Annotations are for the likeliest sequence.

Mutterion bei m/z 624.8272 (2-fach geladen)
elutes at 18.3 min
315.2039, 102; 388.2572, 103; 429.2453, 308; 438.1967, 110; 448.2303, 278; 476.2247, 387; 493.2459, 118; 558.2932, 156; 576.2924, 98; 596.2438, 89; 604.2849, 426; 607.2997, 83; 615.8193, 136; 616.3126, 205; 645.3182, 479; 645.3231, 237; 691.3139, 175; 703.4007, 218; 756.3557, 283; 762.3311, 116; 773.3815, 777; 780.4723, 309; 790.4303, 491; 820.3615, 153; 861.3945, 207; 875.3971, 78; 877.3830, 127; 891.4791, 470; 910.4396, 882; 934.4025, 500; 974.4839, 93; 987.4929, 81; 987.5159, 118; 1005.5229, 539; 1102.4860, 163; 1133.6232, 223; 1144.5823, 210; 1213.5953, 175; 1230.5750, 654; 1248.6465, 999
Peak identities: {"y3": 388.2572, "prec-H2O^2": 615.8193, "prec-NH3^2": 616.3126, "y6": 703.4007, "b7": 762.3311, "y7": 790.4303, "b8": 861.3945, "y8": 891.4791, "b9": 974.4839, "y9-H2O": 987.5159, "y9": 1005.5229, "y10": 1133.6232, "prec": 1248.6465}
Possible peptides: {"DKNTSSEVLQK": "99%"}
Modified residues: none
Precursor mass error: +3.3 ppm
Explained intensity: 35%
Bond coverage: 8 of 10
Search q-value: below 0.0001
Neutral mass: 1247.640 Da
Order not fixed by the main ion series: S6-E7, Q10-K11

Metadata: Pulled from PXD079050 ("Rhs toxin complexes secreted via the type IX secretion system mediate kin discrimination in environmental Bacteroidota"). This one is from Chryseobacterium nematophagum. The study asks how Rhs toxin complexes (RtnA, RtnB, RtnC) of Chryseobacterium nematophagum are secreted and whether secretion depends on the type IX secretion system. Culture supernatant proteins (secretomes) from wild type and a T9SS mutant were compared by label-free proteomics, three replicates each. Recorded for this sample: material: culture supernatant (secreted proteins); time: overnight culture; extract: TCA precipitation. The sample was digested using trypsin. Source instrument: timsTOF HT.